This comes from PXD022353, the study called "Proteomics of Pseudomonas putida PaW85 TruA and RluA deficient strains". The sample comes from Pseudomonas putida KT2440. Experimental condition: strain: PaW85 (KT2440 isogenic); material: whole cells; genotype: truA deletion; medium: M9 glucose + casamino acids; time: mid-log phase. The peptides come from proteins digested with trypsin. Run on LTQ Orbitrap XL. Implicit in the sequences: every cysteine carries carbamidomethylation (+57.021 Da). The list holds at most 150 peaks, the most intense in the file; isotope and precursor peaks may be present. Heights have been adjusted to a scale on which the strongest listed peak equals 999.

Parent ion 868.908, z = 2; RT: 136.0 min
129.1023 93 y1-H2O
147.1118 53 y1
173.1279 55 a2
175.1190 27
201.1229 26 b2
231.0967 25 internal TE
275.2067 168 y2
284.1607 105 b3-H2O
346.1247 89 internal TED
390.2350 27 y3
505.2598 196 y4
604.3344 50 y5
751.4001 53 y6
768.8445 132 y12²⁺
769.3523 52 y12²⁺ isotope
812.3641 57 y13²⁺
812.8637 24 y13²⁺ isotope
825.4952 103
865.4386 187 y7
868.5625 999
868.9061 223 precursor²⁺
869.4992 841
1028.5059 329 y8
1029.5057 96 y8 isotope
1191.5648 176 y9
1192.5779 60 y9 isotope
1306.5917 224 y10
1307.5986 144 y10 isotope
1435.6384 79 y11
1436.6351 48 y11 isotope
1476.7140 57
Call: LSTEDYYNFVDDKK
P(correct): 99%
Other candidates: -
Modifications: none
Calculated mass: 1735.7941 Da
Backbone bonds with an ion: 13 of 13
Protein match: Nucleoprotein/polynucleotide-associated enzyme (PP_1658, Q88MB6)
Position in protein: 92-105
Observed mass: 1735.801 Da